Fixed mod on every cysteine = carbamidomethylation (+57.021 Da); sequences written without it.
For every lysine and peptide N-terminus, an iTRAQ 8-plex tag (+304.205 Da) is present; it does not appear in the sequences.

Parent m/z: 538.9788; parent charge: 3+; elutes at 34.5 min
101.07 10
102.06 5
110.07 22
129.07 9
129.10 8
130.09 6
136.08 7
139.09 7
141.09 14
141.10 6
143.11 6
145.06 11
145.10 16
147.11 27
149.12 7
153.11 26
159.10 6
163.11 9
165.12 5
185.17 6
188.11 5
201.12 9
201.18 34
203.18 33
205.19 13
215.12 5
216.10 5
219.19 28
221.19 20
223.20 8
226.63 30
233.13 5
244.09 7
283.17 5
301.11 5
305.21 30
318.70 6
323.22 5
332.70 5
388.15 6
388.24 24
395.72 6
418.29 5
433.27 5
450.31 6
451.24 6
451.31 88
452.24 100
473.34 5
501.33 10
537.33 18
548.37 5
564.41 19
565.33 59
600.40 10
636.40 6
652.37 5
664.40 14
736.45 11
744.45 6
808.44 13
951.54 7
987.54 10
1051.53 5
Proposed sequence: M(+15.99)LVSGAGDIK
Match probability: 0.99
Modifications: oxidation on M1
Calculated monoisotopic mass: 1613.9272 Da
Error: -7.8 ppm
Intensity explained: 42%
Bonds covered: 7 of 9
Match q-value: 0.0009
Order not fixed by the main ion series: S4-G5, G7-D8
Annotation: 244.09 [AGD internal] | 301.11 [GAGD internal] | 305.21 [cleaved tag] | 451.31 [y(1)+] | 452.24 [b(1)+] | 501.33 [b(2)-CH4SO+] | 537.33 [a(2)+] | 565.33 [b(2)+] | 600.40 [b(3)-CH4SO+] | 636.40 [a(3)+] | 664.40 [b(3)+] | 736.45 [y(4)+] | 744.45 [b(5)-CH4SO+] | 808.44 [b(5)+] | 951.54 [y(7)+] | 1051.53 [b(8)+]

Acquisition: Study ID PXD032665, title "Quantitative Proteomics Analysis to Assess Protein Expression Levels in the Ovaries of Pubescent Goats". Sample species: Capra hircus. Sample details: strain: Anhui white goat; material: ovary; itraq mix: prepubertal and pubertal ovaries. The enzyme used for digestion was trypsin. Spectrometer: Q Exactive HF.